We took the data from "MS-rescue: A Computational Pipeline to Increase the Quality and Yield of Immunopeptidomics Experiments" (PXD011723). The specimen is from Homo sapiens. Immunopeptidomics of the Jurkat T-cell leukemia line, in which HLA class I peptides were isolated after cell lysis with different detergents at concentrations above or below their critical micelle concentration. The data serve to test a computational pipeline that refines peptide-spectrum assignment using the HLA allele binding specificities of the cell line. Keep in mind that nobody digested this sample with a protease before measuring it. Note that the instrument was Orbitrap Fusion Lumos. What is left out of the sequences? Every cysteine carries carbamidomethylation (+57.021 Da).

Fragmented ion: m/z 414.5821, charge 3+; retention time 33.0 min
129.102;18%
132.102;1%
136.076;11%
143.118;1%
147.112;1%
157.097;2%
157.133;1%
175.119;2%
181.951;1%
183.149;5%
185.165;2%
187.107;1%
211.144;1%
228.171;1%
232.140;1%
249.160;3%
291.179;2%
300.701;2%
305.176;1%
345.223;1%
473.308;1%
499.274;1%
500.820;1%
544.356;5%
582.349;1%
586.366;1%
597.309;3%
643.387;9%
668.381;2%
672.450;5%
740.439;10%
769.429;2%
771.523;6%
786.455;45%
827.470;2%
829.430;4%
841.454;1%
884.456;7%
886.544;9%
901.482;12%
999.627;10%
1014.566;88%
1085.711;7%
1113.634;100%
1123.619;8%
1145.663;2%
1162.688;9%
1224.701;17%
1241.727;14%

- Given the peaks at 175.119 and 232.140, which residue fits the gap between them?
  Delta = 57.021; match: glycine (G) (residue mass 57.021).

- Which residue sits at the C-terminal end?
  Arginine (R).

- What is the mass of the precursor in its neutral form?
  Evaluating 3 × (m/z − 1.00728) gives 1240.724 Da.

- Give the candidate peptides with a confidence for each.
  {"KVIDGERVIGR": "99%"}

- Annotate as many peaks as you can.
  1113.634 → y10
1014.566 → y9
786.455 → y7
1241.727 → parent
901.482 → y8
884.456 → y8-17
300.701 → y5^2
175.119 → y1
769.429 → y7-17
345.223 → y3
211.144 → b2-17
499.274 → y9-17^2
228.171 → b2
232.140 → y2

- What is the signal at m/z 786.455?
  For m/z 786.455, the assignment is y7: the last 7 residues (GERVIGR), charge 1+.

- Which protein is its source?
  Leucine-rich repeat-containing protein 61 (LRRC61, Q9BV99), residues 158 to 168.

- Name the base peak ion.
  At m/z 1113.634 the ion is y10, which denotes the last 10 residues (VIDGERVIGR), charge 1+.

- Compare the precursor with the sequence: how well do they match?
  Calculated m/z 414.5823 implies an error of -0.6 ppm.